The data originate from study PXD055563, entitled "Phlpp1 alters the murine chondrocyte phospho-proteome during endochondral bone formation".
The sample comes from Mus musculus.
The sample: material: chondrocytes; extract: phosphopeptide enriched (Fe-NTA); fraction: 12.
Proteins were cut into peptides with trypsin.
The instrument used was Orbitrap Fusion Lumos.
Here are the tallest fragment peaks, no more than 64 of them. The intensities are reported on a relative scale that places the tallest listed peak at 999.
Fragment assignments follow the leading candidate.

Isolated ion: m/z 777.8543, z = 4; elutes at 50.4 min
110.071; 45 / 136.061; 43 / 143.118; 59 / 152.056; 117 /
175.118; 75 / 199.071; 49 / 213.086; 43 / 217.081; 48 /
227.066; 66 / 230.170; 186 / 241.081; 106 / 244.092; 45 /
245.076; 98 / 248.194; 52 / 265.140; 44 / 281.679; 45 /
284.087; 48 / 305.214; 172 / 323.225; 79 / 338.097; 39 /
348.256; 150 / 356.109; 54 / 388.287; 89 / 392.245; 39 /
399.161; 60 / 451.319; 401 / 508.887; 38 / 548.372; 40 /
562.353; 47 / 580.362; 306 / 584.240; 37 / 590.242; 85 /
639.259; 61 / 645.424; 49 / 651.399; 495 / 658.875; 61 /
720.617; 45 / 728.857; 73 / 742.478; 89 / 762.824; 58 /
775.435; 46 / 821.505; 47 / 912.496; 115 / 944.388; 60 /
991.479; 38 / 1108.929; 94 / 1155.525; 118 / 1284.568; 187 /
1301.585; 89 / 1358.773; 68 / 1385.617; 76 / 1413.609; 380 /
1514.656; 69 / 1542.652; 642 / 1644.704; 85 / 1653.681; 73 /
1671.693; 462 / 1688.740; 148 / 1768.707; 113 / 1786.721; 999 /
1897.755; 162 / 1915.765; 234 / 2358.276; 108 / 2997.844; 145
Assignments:
mz,ion
110.071,immonium H
217.081,internal ED-CO
227.066,internal ED-H2O
244.092,internal DGA
245.076,internal ED
281.679,y2-H2O++
305.214,cleaved tag
451.319,y1+
562.353,y2-H2O+
580.362,y2+
639.259,b12+++
651.399,y3+
720.617,b14+++
762.824,b9-H2O++
775.435,b4+
821.505,y5+
912.496,b5+
1108.929,b15++
1155.525,b6+
1284.568,b7+
1385.617,a8+
1413.609,b8+
1514.656,a9+
1542.652,b9+
1653.681,b10-H2O+
1671.693,b10+
1768.707,b11-H2O+
1786.721,b11+
1897.755,b12-H2O+
1915.765,b12+
Sequence: (tmtpro)-GRQEHY(ph)EEEEDEEDGAAVAEK(tmtpro) [firm, 99%]
PTMs: a TMTpro tag on the N-terminus, phosphorylation on Y6 and a TMTpro tag on K21 | Formula: C114[13C]14H197N30[15N]4O53P | Calculated monoisotopic mass: 3107.3854 Da | Explained intensity: 69% | Backbone bonds with an ion: 15 of 20 | Residues whose order the peaks leave open: G1-E4, E13-D14, A17-V18